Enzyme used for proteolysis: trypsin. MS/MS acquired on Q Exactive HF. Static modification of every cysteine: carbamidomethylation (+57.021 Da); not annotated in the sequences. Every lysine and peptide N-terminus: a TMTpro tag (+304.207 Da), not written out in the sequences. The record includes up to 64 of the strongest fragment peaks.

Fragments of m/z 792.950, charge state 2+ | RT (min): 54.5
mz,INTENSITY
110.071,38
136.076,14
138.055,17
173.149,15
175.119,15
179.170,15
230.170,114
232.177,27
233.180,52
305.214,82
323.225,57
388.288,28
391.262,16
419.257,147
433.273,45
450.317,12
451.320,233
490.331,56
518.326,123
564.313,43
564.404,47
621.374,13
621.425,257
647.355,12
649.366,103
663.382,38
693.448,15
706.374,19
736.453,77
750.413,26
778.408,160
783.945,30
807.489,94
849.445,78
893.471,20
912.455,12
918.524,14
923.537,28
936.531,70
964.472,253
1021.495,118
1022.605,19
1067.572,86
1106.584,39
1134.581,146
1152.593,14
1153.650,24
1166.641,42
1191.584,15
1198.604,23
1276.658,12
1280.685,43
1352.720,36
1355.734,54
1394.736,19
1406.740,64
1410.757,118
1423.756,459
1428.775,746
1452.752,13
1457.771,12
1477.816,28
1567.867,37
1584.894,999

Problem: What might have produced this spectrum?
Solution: {"NVMEADGIK": "99%"}

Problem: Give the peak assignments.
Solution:
  305.214 whole tag
  391.262 a1
  419.257 b1
  451.320 y1
  490.331 a2
  518.326 b2
  564.404 y2
  621.374 a3
  621.425 y3
  649.366 b3
  736.453 y4
  750.413 a4
  778.408 b4
  783.945 precursor-H2O 2+
  807.489 y5
  849.445 b5
  918.524 y6-H2O
  936.531 y6
  964.472 b6
  1021.495 b7
  1067.572 y7
  1106.584 a8
  1134.581 b8
  1166.641 y8
  1584.894 precursor
Another precursor seems to contribute: QMVETELK, 2+, precursor 793.46. Ions: b2 564.313, b3 663.382, y3 693.448, b5 893.471, y5 923.537, y6 1022.605, y7 1153.650